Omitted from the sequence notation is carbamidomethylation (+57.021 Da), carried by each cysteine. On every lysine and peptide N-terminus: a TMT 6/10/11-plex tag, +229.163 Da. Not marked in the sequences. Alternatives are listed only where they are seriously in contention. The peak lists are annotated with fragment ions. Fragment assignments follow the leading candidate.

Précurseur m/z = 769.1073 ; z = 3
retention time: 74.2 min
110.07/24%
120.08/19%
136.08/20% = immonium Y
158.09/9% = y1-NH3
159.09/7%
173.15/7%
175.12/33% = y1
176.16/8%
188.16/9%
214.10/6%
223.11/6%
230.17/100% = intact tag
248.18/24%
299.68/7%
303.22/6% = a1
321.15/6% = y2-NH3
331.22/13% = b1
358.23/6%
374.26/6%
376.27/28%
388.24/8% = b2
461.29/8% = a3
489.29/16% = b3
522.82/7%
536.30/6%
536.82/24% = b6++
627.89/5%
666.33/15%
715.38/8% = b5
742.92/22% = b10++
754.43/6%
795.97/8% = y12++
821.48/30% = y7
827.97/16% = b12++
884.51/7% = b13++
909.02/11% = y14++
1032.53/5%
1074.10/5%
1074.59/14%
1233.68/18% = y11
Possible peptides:
1) TGTPEKPLSDLGLLSYR (prob. 99%)
Modified residues: only the fixed ones
Calculated mass: 2304.3095 Da
Cleavages seen: 9 of 16
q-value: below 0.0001
Protein's organism: Mus musculus
Stretches of unproven order: P4-E5, P7-D10, L11-G12, L14-Y16

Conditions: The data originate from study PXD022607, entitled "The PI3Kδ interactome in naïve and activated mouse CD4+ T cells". Sample from Mus musculus. The sample: material: CD4+ T cell blasts; extract: streptavidin affinity purification; mixed: p110δ-AviTag vs control pull-down, unstimulated vs TCR-stimulated. Digest: trypsin. Fragmentation by HCD; spectra measured on Q Exactive Plus.